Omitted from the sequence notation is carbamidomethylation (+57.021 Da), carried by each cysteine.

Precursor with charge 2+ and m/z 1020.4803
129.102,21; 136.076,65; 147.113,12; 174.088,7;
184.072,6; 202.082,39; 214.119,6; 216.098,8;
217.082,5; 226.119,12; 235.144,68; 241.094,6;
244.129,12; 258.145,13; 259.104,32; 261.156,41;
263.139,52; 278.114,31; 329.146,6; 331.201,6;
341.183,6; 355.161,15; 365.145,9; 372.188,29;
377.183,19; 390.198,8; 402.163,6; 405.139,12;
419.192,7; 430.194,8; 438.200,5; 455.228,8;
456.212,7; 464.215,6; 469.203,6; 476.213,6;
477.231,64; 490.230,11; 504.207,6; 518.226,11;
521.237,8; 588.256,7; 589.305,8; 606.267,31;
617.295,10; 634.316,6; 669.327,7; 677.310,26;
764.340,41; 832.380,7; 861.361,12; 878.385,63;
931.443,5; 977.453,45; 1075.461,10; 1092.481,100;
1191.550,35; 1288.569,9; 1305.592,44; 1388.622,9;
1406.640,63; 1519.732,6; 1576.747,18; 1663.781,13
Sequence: VYNSGLTNVDVNSAESENK
Posterior probability: 0.99
Competing matches: none
Mods: none
Precursor mass error: +0.8 ppm
Explained intensity: 89%
Bond coverage: 17 of 18
Source protein: Mitochondrial import receptor subunit TOM40 homolog 1 (LOC118280699, A0A2H1WBQ1)
Residues: 10-28
Observed mass: 2038.946 Da
Assignments: 147.113 y1 | 261.156 y2 | 390.198 y3 | 477.231 y4 | 606.267 y5 | 677.310 y6 | 764.340 y7 | 878.385 y8 | 977.453 y9 | 1092.481 y10 | 1191.550 y11 | 1305.592 y12 | 1406.640 y13 | 1519.732 y14 | 1576.747 y15 | 1663.781 y16 | 263.139 b2 | 377.183 b3 | 464.215 b4 | 521.237 b5 | 634.316 b6 | 129.102 y1-H2O | 244.129 y2-NH3 | 372.188 y3-H2O | 861.361 y8-NH3 | 1075.461 y10-NH3 | 1288.569 y12-NH3 | 1388.622 y13-H2O | 504.207 b5-NH3 | 617.295 b6-NH3 | 931.443 b9-NH3 | 235.144 a2 | 174.088 internal NS-CO | 184.072 internal NS-H2O | 202.082 internal NS | 214.119 internal NV | 216.098 internal TN | 217.082 internal ES | 241.094 internal NSG-H2O | 258.145 internal SGL | 259.104 internal NSG | 278.114 internal YN | 329.146 internal NVD | 365.145 internal YNS | 402.163 internal NSAE | 430.194 internal TNVD | 136.076 immonium Y

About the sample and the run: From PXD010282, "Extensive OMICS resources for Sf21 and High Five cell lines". Species in the dataset: Spodoptera frugiperda and Trichoplusia ni. The sample: strain: Sf21; material: cells; extract: tryptic peptides, high pH reversed-phase prefractionated; method: MaxQuant Andromeda peak list, HCD FTMS. The proteins were cleaved with trypsin. The peak lists were processed by MaxQuant, which moves fragments of known charge to their 1+ m/z.